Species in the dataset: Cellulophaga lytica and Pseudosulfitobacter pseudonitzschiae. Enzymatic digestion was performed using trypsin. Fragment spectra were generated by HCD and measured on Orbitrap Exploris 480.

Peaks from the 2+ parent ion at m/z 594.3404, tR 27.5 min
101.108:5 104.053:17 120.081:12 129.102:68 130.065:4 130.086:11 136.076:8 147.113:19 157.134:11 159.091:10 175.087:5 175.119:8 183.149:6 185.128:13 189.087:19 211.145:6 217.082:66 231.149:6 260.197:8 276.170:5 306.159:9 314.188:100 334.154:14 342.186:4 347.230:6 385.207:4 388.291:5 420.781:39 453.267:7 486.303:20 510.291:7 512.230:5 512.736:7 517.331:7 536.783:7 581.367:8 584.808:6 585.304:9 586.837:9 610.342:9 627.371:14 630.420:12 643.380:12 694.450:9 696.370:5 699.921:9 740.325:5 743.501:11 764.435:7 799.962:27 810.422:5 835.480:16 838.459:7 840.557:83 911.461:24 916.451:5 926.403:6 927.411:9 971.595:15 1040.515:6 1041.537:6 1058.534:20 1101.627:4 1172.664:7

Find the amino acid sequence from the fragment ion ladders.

The precursor has m/z 594.3404 and charge 2+, which gives a neutral mass of 1186.666 Da.

y series, reading in from the C-terminus, initial value water plus a proton (19.018):
y1 147.113: +128.095 = K
y2 260.197: +113.084 = L/I
y3 388.291: +128.094 = K
y4 517.331: +129.040 = E
y5 630.420: +113.089 = L/I
y6 743.501: +113.081 = L/I
y7 840.557: +97.056 = P
y8 971.595: +131.038 = M
Gap from the last y ion to MH+: 216.08 = a gap that may be C + L/I, or D + T, or E + S (this step gives no order)

Reading, N- to C-terminus: (216.08 Da)MPLLEKLK (unresolved stretches are given as masses). Each L may be isoleucine.

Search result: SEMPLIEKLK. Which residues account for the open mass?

SE accounts for the 216.08 gap (calc. 216.075).
Calculated mass 1186.663 Da; observed 1186.666 Da.

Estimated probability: 99%
What each peak is: {"147.11": "y1+ +K", "260.20": "y2+ +L", "388.29": "y3+ +K", "517.33": "y4+ +E", "630.42": "y5+ +I", "743.50": "y6+ +L", "840.56": "y7+ +P", "420.78": "y7++", "971.60": "y8+ +M", "486.30": "y8++", "217.08": "b2+ +SE", "129.10": "y1-H2O+", "130.09": "y1-NH3+", "911.46": "b8-NH3+", "189.09": "a2+", "342.19": "int MPL", "581.37": "int PLIEK", "694.45": "int PLIEKL", "101.11": "imm(K)", "104.05": "imm(M)"}
Likely interfering peptide: KFTNWYSLK [z=2] - b2+ 276.17, y3+ 347.23, y4+ 510.29, y5+ 696.37, b8+ 1040.52, y8+ 1058.53